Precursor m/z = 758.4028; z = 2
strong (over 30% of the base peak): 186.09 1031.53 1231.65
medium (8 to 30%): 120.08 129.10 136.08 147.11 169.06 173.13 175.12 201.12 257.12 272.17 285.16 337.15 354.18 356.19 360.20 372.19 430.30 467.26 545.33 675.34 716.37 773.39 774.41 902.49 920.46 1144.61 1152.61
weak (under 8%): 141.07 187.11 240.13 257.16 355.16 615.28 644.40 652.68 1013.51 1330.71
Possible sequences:
1. ANVSIEEEVDGLIK (confidence 99%)
Modified residues: none
Theoretical neutral mass: 1514.7828 Da
Precursor mass error: +5.4 ppm
Matched intensity: 66%
Backbone bonds with an ion: 9 of 13
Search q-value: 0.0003
Observed mass: 1514.791 Da
Residues whose order the peaks leave open: A1-N2, G11-I13
Peak annotations: 129.10 y1-H2O, 147.11 y1, 169.06 b2-NH3, 173.13 SI-CO internal, 186.09 b2, 187.11 VS internal, 201.12 SI internal, 257.16 a3, 285.16 b3, 354.18 b4-H2O, 355.16 b4-NH3, 372.19 b4, 430.30 y4, 467.26 b5-H2O, 545.33 y5, 644.40 y6, 902.49 y8, 1013.51 y9-H2O, 1031.53 y9, 1144.61 y10, 1231.65 y11, 1330.71 y12

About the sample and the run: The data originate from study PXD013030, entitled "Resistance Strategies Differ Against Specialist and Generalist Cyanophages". Sample conditions: organism: Synechococcus; treatment: cyanophage infection. Digestion enzyme: trypsin. Fragment spectra were generated by HCD and measured on Q Exactive.